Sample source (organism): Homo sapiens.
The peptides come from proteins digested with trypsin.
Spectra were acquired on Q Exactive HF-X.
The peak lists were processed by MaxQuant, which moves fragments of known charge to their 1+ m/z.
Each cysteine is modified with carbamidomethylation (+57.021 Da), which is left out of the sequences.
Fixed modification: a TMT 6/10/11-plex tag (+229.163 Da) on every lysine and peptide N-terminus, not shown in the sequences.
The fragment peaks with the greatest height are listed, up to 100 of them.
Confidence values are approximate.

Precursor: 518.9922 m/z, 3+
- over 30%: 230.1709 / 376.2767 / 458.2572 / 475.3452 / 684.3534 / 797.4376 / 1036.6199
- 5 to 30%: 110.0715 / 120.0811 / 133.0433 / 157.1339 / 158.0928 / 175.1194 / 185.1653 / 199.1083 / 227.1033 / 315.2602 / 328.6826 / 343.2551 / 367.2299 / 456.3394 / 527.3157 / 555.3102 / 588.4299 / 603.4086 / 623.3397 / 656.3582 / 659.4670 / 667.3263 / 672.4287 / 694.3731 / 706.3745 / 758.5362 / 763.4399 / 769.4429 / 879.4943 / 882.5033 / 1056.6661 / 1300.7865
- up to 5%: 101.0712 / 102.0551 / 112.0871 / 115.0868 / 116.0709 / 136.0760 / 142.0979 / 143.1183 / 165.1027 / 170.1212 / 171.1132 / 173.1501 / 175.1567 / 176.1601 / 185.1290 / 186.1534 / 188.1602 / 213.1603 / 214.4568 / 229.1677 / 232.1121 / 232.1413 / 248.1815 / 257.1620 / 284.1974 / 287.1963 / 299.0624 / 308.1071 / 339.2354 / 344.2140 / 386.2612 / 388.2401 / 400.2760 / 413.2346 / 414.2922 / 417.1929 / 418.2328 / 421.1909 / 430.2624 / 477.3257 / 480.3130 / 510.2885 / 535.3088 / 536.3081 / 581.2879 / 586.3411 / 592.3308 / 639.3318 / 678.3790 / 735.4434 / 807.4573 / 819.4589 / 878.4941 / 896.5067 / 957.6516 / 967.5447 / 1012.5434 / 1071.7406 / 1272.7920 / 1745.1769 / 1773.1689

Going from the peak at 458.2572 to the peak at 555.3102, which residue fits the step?
A gap of 97.0530 fits proline (P), residue mass 97.0528.

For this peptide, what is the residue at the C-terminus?
Lysine, K.

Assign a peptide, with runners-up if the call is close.
GGNPELVALVK, probability 0.99

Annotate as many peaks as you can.
imm E 102.06, int VA-CO 143.12, int AL-CO 157.13, int VA 171.11, int AL 185.13, int LV-CO 185.17, int PE-CO 199.11, int LV 213.16, int PE 227.10, tag ion 230.17, int LVA 284.20, b2 344.21, y1 376.28, a3 430.26, b3 458.26, y2 475.35, a4 527.32, b4 555.31, y3 588.43, a5 656.36, y4 659.47, b5-NH3 667.33, b5 684.35, y5 758.54, a6 769.44, b6 797.44, b7-H2O 878.49, b7 896.51, b8 967.54

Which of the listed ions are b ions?
b2, b3, b4, b5, b6, b7 and b8.

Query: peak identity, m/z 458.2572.
m/z 458.2572, ion b3, the first 3 residues (GGN), charge 1+.

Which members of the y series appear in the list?
y1, y2, y3, y4 and y5.